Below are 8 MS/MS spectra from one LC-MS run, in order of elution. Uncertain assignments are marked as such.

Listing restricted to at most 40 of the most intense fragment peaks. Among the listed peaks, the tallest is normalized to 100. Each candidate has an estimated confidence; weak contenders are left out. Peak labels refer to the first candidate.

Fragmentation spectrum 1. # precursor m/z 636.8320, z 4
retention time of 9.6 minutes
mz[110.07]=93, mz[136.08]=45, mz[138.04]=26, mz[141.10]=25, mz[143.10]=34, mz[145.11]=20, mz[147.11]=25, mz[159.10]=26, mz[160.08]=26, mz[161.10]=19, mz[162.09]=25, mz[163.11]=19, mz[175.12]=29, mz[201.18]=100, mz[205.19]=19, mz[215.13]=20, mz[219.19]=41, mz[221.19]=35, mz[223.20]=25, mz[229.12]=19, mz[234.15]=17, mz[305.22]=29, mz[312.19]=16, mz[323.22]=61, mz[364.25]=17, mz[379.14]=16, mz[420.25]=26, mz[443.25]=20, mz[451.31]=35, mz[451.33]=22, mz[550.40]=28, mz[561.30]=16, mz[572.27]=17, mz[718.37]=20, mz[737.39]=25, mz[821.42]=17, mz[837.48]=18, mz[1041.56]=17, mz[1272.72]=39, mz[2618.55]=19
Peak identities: none made
Rank 1: not identified

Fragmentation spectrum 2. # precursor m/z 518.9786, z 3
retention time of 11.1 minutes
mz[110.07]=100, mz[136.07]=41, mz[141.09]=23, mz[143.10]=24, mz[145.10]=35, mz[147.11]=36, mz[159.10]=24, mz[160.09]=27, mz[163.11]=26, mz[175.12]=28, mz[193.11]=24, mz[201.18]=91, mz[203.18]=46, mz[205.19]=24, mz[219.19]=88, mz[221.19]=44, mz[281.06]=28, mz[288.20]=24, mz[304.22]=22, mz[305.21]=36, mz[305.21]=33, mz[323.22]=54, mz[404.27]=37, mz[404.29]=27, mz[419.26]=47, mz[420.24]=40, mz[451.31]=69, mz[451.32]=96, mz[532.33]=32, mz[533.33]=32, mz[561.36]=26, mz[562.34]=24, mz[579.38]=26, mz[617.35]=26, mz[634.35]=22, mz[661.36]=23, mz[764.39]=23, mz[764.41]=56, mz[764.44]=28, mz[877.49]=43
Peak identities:
404.29  b1
451.32  y1
562.34  y2-NH3
579.38  y2
617.35  b4-H2O
764.41  b5
877.49  b6
Rank 1: (itraq8)-VSGSELVQK(itraq8) (prob. 0.80)

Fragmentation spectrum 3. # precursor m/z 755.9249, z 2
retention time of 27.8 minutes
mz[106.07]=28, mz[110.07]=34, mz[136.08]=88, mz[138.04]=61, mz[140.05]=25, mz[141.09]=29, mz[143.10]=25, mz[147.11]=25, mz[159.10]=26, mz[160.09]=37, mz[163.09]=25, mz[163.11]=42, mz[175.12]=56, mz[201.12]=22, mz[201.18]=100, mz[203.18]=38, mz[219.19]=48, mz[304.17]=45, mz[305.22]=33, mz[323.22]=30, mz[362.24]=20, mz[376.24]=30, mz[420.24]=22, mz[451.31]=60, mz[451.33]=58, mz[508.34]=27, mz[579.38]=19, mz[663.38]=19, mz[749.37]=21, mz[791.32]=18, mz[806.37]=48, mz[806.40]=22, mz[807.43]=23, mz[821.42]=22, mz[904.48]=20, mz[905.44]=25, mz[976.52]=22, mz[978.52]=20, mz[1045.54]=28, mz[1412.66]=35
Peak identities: none made
Rank 1: unidentified

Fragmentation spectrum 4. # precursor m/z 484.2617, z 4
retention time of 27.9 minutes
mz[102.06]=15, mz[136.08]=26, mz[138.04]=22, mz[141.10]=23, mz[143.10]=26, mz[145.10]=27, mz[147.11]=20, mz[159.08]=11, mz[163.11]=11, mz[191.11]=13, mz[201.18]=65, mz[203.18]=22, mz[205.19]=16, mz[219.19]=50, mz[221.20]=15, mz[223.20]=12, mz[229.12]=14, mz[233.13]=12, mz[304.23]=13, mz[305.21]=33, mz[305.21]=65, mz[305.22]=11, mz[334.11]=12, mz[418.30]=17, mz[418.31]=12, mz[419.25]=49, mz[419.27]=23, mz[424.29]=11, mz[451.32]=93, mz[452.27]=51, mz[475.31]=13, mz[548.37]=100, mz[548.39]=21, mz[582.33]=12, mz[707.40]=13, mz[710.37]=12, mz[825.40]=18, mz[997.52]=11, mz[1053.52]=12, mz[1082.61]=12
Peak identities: none made
Rank 1: unassigned

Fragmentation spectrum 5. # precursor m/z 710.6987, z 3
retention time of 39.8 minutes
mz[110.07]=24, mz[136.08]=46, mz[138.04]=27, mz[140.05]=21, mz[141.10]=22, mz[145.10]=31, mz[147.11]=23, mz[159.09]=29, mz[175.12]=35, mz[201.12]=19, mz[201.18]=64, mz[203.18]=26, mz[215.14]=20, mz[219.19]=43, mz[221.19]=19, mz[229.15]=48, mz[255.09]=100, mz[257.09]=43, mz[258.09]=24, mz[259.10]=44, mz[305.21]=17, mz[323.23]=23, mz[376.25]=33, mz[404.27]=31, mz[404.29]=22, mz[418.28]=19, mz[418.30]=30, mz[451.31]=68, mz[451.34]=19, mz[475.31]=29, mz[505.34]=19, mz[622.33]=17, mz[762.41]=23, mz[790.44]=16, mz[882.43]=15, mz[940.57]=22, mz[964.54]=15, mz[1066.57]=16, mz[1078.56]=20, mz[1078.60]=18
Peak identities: none made
Rank 1: no reliable match

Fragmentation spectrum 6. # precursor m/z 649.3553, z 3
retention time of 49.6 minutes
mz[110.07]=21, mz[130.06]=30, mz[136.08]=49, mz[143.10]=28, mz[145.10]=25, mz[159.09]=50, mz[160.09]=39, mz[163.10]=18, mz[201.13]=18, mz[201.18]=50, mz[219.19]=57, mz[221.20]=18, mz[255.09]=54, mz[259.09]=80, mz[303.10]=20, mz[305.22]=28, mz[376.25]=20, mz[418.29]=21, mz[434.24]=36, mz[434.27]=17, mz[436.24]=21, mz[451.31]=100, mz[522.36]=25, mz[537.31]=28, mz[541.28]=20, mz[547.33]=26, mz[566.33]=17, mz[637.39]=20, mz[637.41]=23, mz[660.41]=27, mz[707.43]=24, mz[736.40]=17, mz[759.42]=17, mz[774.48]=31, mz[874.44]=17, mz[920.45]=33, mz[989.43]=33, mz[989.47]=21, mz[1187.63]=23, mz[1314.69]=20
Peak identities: none made
Rank 1: not identified

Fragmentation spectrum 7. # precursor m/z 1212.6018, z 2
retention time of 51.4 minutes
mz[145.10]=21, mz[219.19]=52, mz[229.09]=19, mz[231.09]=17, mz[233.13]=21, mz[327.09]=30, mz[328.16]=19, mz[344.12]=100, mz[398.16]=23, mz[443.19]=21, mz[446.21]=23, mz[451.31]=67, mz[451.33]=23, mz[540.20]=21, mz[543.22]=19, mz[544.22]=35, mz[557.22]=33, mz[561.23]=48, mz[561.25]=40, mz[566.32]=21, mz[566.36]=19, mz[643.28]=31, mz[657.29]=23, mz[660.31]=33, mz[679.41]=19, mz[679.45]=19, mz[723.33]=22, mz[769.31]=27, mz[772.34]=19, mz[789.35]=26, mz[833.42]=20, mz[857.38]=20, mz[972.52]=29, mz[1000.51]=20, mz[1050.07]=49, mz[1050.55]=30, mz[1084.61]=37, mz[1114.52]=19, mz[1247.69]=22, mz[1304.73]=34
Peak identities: none made
Rank 1: no reliable match

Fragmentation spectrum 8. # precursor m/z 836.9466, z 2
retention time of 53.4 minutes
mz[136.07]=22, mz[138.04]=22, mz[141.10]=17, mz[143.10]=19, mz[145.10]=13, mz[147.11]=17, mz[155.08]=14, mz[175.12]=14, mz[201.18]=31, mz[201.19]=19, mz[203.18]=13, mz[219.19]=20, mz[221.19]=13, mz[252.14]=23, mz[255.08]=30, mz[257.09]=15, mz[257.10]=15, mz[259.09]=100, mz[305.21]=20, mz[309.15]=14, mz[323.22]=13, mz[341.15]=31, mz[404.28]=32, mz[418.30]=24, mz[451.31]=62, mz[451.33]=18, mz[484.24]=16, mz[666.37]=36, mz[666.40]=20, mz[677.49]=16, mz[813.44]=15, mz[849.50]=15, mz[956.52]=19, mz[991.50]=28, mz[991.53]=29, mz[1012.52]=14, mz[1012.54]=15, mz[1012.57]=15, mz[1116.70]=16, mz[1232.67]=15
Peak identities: none made
Rank 1: not identified

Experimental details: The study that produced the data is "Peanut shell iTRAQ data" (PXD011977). The specimen is from Arachis hypogaea. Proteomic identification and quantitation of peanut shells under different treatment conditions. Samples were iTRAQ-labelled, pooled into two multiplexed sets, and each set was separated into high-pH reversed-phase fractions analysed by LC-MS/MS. The sample: run type: fraction series; material: shell; extract: high-pH reversed-phase peptide fraction; itraq channels: mixed treatment conditions. Digestion was done with trypsin. The instrument in this experiment was TripleTOF 5600.